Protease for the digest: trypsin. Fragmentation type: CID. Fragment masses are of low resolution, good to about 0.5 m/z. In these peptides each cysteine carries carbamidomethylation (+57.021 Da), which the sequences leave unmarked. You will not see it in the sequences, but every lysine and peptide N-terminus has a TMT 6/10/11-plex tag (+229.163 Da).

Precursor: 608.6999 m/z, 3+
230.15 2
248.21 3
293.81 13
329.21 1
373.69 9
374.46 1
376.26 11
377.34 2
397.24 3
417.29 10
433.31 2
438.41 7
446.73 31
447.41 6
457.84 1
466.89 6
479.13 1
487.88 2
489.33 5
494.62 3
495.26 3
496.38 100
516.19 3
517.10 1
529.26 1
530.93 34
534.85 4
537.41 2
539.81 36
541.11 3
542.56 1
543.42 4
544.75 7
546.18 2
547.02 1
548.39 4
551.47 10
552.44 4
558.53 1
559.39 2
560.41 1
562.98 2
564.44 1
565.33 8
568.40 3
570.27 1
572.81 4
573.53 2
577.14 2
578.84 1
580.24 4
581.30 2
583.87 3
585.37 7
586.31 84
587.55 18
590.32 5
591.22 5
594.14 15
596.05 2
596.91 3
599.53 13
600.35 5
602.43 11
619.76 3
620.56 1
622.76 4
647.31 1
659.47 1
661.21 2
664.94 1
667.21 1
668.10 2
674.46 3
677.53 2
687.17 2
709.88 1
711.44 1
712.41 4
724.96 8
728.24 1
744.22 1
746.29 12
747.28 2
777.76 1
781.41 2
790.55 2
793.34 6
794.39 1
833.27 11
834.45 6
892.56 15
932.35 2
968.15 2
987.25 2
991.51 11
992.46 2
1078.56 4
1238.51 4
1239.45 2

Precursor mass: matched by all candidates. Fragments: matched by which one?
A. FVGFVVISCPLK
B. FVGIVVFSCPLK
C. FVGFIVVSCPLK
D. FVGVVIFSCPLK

C, which is FVGFIVVSCPLK.

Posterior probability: 99%
Annotation:
* 496.38 = b7++
* 586.31 = y3+
* 539.81 = b8++
* 530.93 = b8-H2O++
* 446.73 = b6++
* 892.56 = b6+
* 293.81 = y3++
* 746.29 = y4+
* 833.27 = y5+
* 991.51 = b7+
* 376.26 = y1+
* 417.29 = y5++
* 373.69 = y4++
* 466.89 = y6++
* 793.34 = b5+
* 834.45 = y5+ isotope
* 489.33 = y2+
* 1078.56 = b8+
* 572.81 = y8++
* 1238.51 = b9+
* 568.40 = y3-H2O+
* 619.76 = b9++
* 992.46 = b7+ isotope
* 747.28 = y4+ isotope
* 1239.45 = b9+ isotope
* 377.34 = y1+ isotope
* 794.39 = b5+ isotope